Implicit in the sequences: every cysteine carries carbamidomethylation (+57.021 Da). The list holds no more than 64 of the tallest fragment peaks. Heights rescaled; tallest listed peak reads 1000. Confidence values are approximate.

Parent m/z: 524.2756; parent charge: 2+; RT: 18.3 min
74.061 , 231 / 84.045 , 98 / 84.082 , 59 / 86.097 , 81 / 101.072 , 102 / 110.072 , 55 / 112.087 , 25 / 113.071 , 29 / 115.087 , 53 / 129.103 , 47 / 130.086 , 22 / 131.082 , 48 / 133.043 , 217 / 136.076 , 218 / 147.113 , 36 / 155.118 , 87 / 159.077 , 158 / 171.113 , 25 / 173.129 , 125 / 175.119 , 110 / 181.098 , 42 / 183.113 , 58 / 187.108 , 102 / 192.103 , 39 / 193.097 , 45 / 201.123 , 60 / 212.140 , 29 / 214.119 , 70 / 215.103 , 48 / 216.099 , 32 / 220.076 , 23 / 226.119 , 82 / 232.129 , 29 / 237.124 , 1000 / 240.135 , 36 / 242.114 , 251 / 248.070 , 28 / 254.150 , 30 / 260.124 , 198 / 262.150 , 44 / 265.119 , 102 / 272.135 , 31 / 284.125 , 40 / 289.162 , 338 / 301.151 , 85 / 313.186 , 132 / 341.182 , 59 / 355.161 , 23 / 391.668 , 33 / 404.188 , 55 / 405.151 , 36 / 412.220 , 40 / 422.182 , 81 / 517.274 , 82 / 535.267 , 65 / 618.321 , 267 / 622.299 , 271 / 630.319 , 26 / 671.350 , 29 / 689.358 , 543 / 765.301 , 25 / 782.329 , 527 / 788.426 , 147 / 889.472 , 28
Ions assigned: 74.06 (a_1), 86.10 (imm L/I), 112.09 (imm R-NH3), 131.08 (a_2), 159.08 (b_2), 175.12 (y_1), 232.13 (a_3), 242.11 (b_3-H2O), 260.12 (b_3), 272.14 (y_2-NH3), 289.16 (y_2), 301.15 (y_5-NH3(2+)), 341.18 (b_4-H2O), 404.19 (y_3), 412.22 (b_5-H2O), 517.27 (y_4), 618.32 (y_5), 671.35 (y_6-H2O), 689.36 (y_6), 788.43 (y_7), 889.47 (y_8)
Sequence: TGTVATIDNR (very strong)
Calculated mass: 1046.5356 Da | Mass error: +1.0 ppm | Explained intensity: 40% | Protein: AMP nucleosidase (amn, A1AZ24)

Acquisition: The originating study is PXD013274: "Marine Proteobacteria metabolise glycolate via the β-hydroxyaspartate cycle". The sample originates from Paracoccus denitrificans PD1222. Sample conditions: strain: PD1222; material: cells; time: mid-exponential phase; extract: SDS lysate, tryptic peptides (SP3). Enzyme used for proteolysis: trypsin. Data acquired on Q Exactive.